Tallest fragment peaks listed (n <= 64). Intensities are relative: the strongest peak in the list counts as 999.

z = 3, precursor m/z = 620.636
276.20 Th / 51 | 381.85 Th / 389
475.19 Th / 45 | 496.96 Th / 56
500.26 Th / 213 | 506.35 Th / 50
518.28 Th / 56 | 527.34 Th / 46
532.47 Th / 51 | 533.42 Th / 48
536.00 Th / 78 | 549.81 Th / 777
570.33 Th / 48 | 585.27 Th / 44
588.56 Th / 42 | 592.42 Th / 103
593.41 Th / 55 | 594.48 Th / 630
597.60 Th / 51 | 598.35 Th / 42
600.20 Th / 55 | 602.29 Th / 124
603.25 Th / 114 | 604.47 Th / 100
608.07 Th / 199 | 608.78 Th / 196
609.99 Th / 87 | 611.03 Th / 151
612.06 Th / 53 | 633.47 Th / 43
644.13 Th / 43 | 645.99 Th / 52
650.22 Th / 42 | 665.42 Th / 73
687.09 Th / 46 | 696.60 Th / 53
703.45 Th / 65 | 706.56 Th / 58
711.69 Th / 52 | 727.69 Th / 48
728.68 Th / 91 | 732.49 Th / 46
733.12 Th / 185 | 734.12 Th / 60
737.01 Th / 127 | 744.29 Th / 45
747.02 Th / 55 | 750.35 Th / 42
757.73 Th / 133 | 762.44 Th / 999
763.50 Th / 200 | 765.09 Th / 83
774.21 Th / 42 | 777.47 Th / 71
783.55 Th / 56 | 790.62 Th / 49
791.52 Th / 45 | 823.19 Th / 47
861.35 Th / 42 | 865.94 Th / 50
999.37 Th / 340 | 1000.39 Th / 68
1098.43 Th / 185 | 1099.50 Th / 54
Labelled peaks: 276.20 y2 +TR, 518.28 y4 +IE, 665.42 y5 +F, 762.44 y6 +P, 381.85 y6++, 861.35 y7 +V, 645.99 y11++, 703.45 y12++ +D, 570.33 b5, 999.37 b9, 1098.43 b10 +V, 549.81 b10++, 598.35 b11++ +P, 728.68 b13++ +FI, 500.26 b9++ or y4-H2O, 763.50 y6 M+1, 1000.39 b9 M+1, 1099.50 b10 M+1
Putative peptide: SGYFDPANFVPFIETR
Probability: 99%
Runners-up: -
Elemental formula: C88H122N20O25
Monoisotopic mass: 1858.8890 Da
Bond coverage: 8 of 15
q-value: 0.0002
Measured neutral mass: 1858.886 Da
Order not shown by the fragments: S1-F4, P6-F9, T15-R16

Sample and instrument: Species of origin: Magallana gigas. Experimental condition: material: gill mitochondria; extract: phosphoprotein-enriched mitochondrial proteins. Proteolysis was carried out with trypsin. Fragments were measured at unit resolution, so match them within 0.5 m/z.